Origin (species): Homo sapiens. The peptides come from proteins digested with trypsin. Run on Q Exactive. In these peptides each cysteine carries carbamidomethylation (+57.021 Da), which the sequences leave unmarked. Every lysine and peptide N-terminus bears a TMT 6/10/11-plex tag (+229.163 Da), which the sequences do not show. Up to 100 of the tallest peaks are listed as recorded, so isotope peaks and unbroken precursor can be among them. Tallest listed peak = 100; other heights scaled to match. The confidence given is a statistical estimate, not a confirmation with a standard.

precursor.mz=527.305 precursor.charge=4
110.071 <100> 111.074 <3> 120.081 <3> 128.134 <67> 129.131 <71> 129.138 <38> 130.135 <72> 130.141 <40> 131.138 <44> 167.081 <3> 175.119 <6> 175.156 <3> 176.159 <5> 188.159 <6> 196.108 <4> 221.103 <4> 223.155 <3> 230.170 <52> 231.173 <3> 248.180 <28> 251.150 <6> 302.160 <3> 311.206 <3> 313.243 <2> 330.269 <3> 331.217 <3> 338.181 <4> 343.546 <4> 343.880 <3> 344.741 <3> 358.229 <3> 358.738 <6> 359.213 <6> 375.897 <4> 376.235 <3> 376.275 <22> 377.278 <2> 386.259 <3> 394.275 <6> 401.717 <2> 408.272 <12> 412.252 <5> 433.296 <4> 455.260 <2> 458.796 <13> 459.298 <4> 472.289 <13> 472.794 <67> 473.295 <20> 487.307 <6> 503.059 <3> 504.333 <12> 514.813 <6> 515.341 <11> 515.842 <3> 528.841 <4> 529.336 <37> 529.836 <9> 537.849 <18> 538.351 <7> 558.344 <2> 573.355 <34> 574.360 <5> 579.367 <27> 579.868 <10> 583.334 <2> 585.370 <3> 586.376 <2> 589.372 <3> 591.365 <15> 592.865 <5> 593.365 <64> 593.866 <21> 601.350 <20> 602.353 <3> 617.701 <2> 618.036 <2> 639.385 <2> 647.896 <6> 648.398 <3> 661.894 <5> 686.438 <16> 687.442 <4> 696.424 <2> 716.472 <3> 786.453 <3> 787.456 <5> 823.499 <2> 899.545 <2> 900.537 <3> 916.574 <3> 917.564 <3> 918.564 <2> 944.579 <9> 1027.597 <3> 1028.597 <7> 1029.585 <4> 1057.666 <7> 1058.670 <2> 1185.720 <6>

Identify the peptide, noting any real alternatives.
{"EKVELQHIS[+79.9663]QK": "secure"}

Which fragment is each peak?
376.275 y1, 504.333 y2, 583.334 y10+++, 359.213 b1, 716.472 b2, 358.738 b2++, 408.272 b3++, 944.579 b4, 472.794 b4++, 1057.666 b5, 529.336 b5++, 1185.720 b6, 593.365 b6++, 661.894 b7++, 487.307 y2-NH3, 573.355 y3-H3PO4, 686.438 y4-H3PO4, 823.499 y5-H3PO4, 412.252 y5-H3PO4++, 331.217 a1, 223.155 HI-CO internal, 251.150 HI internal, 586.376 KVE internal, 110.071 imm H, 230.170 intact tag, 128.134 tag reporter, 129.131 tag reporter, 129.138 tag reporter, 130.135 tag reporter, 130.141 tag reporter, 131.138 tag reporter, 111.074 imm H iso1, 231.173 intact tag iso1, 377.278 y1 iso1, 473.295 b4++ iso1, 529.836 b5++ iso1, 574.360 y3-H3PO4 iso1, 593.866 b6++ iso1, 687.442 y4-H3PO4 iso1, 1058.670 b5 iso1

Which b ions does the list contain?
b1, b2, b3, b4, b5, b6 and b7.

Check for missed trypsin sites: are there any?
1, located after K2.

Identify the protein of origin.
Protein DBF4 homolog A (DBF4, Q9UBU7), residues 373 to 383.